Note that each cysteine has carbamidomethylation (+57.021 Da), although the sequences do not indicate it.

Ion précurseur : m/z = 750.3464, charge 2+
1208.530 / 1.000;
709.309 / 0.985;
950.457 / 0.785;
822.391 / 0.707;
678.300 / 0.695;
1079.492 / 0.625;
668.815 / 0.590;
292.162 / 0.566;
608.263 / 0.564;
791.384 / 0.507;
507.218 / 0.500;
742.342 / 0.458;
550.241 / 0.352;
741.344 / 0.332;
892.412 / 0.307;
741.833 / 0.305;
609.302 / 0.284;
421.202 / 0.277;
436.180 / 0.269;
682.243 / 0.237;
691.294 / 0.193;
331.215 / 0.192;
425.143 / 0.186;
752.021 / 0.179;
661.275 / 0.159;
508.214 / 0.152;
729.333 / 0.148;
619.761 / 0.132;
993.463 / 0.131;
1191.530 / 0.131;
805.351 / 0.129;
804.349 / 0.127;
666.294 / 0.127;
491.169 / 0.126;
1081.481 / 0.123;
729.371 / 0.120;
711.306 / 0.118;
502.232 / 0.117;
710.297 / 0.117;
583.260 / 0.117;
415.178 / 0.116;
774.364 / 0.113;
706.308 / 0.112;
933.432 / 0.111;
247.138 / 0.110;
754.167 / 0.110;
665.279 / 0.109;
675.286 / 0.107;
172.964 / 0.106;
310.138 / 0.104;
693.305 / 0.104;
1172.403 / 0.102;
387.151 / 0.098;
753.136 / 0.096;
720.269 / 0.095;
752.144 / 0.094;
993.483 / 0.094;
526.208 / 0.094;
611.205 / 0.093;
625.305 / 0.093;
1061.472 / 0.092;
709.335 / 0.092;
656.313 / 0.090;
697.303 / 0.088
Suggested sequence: YKEEQLTTACEK
Est. probability: 0.99
Chemical formula: C63H102N16O24S
Explained intensity: 62%
Bond coverage: 9 of 11
Neutral mass: 1498.678 Da
Order taken from the database: C10-K12
Explained peaks: y3 at 436.180 | y4 at 507.218 | y5 at 608.263 | y6 at 709.309 | y7 at 822.391 | y8 at 950.457 | y9 at 1079.492 | y10 at 1208.530 | y11++ at 668.815 | b2 at 292.162 | b3 at 421.202 | b4 at 550.241 | b5 at 678.300 | b6 at 791.384 | b8 at 993.483 | y6-H2O at 691.294 | y9-H2O at 1061.472 | b5-NH3 at 661.275 | b6-NH3 at 774.364 | p-H2O++ at 741.344 | p-NH3++ at 741.833

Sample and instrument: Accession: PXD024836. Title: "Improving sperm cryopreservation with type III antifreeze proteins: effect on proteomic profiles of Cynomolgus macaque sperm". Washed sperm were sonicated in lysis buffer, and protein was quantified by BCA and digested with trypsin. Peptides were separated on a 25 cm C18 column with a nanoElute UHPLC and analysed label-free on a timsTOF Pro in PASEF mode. The sample: organism: Macaca fascicularis; material: sperm. The peptides come from proteins digested with trypsin. Acquisition was done on timsTOF Pro.